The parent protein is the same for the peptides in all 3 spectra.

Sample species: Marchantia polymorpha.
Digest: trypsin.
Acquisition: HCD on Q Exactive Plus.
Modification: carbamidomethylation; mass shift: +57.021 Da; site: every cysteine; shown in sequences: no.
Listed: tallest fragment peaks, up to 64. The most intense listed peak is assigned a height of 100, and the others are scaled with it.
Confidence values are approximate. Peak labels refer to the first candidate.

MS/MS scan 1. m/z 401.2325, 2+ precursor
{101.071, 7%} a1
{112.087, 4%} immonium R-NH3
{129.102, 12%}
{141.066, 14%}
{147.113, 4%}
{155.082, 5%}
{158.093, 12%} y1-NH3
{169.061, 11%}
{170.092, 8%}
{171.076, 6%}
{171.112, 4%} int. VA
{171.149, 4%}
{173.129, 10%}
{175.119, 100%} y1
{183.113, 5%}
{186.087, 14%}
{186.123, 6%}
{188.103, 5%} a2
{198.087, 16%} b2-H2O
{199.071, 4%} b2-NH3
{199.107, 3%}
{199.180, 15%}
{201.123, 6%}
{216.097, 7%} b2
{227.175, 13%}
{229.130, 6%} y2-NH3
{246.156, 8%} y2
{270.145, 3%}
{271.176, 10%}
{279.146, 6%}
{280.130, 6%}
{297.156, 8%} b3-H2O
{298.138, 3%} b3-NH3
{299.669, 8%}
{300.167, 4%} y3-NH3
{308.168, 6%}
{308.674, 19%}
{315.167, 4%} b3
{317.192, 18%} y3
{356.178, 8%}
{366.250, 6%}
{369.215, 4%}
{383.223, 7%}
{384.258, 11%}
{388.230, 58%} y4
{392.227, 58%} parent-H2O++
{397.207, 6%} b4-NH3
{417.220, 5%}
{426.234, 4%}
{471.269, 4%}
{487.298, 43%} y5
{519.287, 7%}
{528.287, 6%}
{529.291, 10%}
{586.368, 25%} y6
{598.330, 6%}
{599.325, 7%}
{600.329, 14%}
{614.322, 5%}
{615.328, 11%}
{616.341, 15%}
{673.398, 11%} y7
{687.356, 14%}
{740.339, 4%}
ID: QSVVAAAR (0.99)

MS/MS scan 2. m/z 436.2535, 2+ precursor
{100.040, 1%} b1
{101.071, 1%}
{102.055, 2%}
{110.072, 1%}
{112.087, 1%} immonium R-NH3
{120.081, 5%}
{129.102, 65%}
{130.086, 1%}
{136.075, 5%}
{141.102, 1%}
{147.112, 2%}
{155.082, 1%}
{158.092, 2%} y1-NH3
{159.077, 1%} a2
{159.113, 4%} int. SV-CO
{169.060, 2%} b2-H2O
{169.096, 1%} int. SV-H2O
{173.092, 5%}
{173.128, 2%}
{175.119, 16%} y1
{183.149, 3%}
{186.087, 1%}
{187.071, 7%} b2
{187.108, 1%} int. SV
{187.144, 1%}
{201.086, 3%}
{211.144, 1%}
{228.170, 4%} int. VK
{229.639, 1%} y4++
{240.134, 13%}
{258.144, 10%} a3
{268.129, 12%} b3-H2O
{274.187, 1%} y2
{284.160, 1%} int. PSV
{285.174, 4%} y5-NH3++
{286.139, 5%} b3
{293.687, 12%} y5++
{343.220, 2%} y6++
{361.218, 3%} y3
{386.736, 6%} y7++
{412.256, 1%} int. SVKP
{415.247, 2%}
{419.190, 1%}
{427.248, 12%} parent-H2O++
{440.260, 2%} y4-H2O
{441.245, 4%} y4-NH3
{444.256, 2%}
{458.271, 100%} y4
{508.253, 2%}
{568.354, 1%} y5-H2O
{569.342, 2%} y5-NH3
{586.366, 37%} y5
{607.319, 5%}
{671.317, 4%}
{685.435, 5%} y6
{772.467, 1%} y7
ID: (+42.01)-GSVKPSVR (0.99)

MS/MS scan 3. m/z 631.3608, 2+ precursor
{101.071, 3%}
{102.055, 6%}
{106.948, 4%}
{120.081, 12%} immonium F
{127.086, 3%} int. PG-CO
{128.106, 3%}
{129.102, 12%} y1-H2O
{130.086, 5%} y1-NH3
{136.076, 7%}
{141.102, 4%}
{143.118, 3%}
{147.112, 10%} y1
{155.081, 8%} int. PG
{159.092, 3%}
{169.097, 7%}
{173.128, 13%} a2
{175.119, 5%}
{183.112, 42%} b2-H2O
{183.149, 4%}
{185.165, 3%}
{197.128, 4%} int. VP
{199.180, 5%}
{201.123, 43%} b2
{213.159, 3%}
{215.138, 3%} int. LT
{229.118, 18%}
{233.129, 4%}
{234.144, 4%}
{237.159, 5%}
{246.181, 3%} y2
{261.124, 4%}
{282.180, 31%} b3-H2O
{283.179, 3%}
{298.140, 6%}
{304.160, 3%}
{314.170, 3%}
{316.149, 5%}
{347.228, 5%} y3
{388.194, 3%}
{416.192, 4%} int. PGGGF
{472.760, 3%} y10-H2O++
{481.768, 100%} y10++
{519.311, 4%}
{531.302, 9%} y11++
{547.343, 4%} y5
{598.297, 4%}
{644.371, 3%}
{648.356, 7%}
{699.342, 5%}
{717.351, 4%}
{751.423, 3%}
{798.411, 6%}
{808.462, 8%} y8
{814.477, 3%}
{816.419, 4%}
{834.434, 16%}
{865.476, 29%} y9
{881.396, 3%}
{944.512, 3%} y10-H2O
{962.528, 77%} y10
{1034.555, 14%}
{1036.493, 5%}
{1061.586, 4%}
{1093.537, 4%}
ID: VTVPGGGFSLTVK (0.99)

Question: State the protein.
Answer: Exocyst component Exo84 C-terminal domain-containing protein (AXG93_2997s1250, A0A176VRM7).

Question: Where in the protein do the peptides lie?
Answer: GSVKPSVR (2-9), VTVPGGGFSLTVK (415-427), QSVVAAAR (546-553).

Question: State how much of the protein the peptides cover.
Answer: Of the 784 residues in the protein, the peptides cover 29, or 4%.